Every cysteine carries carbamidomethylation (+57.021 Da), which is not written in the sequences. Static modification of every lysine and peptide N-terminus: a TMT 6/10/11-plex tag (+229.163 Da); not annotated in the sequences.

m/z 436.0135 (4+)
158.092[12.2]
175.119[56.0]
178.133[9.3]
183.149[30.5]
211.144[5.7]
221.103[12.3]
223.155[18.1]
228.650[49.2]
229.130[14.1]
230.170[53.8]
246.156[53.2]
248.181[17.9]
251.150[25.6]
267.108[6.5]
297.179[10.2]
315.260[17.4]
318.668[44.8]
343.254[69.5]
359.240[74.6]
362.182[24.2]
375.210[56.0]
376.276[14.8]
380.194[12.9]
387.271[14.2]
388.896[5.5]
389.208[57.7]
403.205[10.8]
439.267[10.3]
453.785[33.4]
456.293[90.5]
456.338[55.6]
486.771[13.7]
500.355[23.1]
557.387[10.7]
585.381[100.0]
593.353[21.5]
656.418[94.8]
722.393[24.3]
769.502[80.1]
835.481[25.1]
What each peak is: 175.119 [y1]; 246.156 [y2]; 359.240 [y3]; 456.293 [y4]; 228.650 [y4(2+)]; 593.353 [y5]; 297.179 [y5(2+)]; 722.393 [y6]; 835.481 [y7]; 486.771 [y8(2+)]; 343.254 [b1]; 456.338 [b2]; 585.381 [b3]; 656.418 [b4]; 769.502 [b5]; 453.785 [b6(2+)]; 158.092 [y1-NH3]; 229.130 [y2-NH3]; 439.267 [y4-NH3]; 315.260 [a1]; 557.387 [a3]; 183.149 [int(PI-CO)]; 211.144 [int(PI)]; 223.155 [int(LH-CO)]; 251.150 [int(LH)]; 267.108 [int(EH)]; 362.182 [int(HLE-H2O)]; 380.194 [int(HLE)]; 230.170 [tag ion]
Proposed sequence: LLEALHLEHPIAR
Certainty: very strong
PTMs: only the fixed ones
Mass error: -0.0 ppm
Bonds covered: 12 of 12
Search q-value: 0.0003
Protein: BBSome complex assembly protein BBS10 (BBS10, Q8TAM1)
Protein positions: 54-66
Taxon: Homo sapiens
Observed mass: 1740.025 Da

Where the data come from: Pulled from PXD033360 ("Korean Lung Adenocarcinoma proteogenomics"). The sample originates from Homo sapiens. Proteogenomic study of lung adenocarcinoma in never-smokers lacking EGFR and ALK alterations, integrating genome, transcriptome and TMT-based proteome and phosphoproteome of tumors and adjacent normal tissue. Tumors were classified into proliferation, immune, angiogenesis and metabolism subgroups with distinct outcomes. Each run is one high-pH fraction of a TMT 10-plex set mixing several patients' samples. Conditions of this sample: material: lung tissue; clinical group: never-smoker lung adenocarcinoma without EGFR or ALK alteration; extract: tryptic peptides, high-pH reversed-phase fraction, global proteome; fraction: 12. Digestion was done with trypsin. How were the spectra acquired? On Q Exactive, using HCD.